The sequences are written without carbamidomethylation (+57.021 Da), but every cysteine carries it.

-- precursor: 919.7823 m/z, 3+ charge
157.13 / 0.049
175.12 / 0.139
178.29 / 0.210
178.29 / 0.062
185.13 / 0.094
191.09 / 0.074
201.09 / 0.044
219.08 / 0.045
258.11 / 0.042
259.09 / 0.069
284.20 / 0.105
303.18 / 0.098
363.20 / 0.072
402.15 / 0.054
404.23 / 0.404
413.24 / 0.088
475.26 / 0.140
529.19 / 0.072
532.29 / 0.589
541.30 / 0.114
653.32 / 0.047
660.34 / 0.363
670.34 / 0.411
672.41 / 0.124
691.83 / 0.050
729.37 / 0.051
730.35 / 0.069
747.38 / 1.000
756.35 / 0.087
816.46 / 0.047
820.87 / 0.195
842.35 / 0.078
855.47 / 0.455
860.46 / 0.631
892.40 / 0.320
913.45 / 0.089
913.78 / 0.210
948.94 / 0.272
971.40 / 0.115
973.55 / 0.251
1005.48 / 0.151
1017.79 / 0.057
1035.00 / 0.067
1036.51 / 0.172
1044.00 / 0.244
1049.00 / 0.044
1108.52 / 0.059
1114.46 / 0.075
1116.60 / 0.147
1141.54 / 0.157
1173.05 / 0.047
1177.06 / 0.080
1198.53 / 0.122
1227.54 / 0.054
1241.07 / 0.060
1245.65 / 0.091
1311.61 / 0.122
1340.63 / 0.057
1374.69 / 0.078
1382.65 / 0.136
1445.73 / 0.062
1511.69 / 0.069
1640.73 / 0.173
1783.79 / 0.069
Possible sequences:
  ALVEEEPSDNDLAEEE[+14.0157]LLSQGATQR - 90%
Modifications: methylation on E16 | Molecular formula: C114H185N31O48 | Monoisotopic mass: 2756.2988 Da | Precursor mass error: +9.5 ppm | Bonds covered: 18 of 24 | Protein match: Sigma-38 (rpoS, A0A096ZJU9) | Location: 29-53 | Organism: Escherichia coli | Stretches of unproven order: A1-L2, P7-L12
Explained peaks:
| m/z | ion |
|---|---|
| 175.12 | y1 +R |
| 303.18 | y2 +Q |
| 404.23 | y3 +T |
| 475.26 | y4 +A |
| 532.29 | y5 +G |
| 660.34 | y6 +Q |
| 747.38 | y7 +S |
| 860.46 | y8 +L |
| 973.55 | y9 +L |
| 1116.60 | y10 +E[+14.0157] |
| 1245.65 | y11 +E |
| 1374.69 | y12 +E |
| 1445.73 | y13 +A |
| 1044.00 | y19++ |
| 1108.52 | y20++ +E |
| 1173.05 | y21++ +E |
| 185.13 | b2 +AL |
| 284.20 | b3 +V |
| 413.24 | b4 +E |
| 729.37 | y7-H2O |
| 730.35 | y7-NH3 |
| 1035.00 | y19-H2O++ |
| 653.32 | b6-H2O |
| 157.13 | a2 |
| 913.78 | prec-H2O+++ |
| 201.09 | int(AE) |
| 259.09 | int(EE) |
| 402.15 | int(EEE[+14.0157]) |
| 529.19 | int(PSDND) |

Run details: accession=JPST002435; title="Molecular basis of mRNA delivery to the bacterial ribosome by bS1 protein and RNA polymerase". Sample from Escherichia coli. Experimental condition: fraction: peptide SEC fraction 7. The sample was digested using trypsin. Note that the data were acquired on Orbitrap Fusion Lumos with HCD fragmentation.